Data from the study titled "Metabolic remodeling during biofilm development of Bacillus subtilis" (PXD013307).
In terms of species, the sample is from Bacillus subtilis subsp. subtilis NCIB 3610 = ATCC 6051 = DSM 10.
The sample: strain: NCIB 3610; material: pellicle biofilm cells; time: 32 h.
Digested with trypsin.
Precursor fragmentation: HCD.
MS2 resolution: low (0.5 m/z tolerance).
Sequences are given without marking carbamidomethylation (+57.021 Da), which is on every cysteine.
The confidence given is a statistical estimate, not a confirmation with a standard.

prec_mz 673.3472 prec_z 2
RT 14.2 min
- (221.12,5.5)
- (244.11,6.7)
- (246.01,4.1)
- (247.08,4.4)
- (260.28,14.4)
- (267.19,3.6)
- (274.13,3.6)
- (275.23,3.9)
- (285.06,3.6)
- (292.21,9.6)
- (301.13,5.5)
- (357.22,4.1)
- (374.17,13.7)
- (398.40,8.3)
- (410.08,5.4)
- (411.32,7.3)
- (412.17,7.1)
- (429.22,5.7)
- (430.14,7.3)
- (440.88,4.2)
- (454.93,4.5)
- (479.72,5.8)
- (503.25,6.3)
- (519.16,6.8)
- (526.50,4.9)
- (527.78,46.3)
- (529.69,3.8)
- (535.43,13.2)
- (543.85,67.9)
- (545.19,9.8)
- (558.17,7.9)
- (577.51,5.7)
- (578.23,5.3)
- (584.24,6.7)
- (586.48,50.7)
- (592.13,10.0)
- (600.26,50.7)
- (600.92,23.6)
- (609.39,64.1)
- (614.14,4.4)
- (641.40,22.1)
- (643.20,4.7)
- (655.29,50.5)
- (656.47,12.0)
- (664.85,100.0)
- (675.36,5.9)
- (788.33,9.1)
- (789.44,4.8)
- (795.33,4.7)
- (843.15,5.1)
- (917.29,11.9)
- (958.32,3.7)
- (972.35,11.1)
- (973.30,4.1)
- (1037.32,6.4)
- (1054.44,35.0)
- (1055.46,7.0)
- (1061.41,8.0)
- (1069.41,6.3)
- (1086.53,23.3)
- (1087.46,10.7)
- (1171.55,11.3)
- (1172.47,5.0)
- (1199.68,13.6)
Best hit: KYHEREENIK (confident)
Elemental formula: C58H92N18O19; Theoretical neutral mass: 1344.6786 Da; Error: +0.9 ppm; Explained intensity: 51%; From protein: Protein YwqI (ywqI, P96721); Residues: 43-52
Fragment annotation: 260.28 y2 | 274.13 b2-H2O | 275.23 b2-NH3 | 292.21 b2 | 357.22 y3-NH3 | 374.17 y3 | 411.32 b3-H2O | 429.22 b3 | 503.25 y4 | 527.78 y8++ | 543.85 b8++ | 558.17 b4 | 600.26 b9++ or y9-H2O++ | 609.39 y9++ | 614.14 y5-H2O | 788.33 y6 | 789.44 y6 M+1 | 843.15 b6 | 917.29 y7 | 972.35 b7 | 973.30 b7 M+1 | 1054.44 y8 | 1055.46 y8 M+1 | 1069.41 b8-NH3 | 1086.53 b8 | 1087.46 b8 M+1 | 1171.55 a9 | 1199.68 b9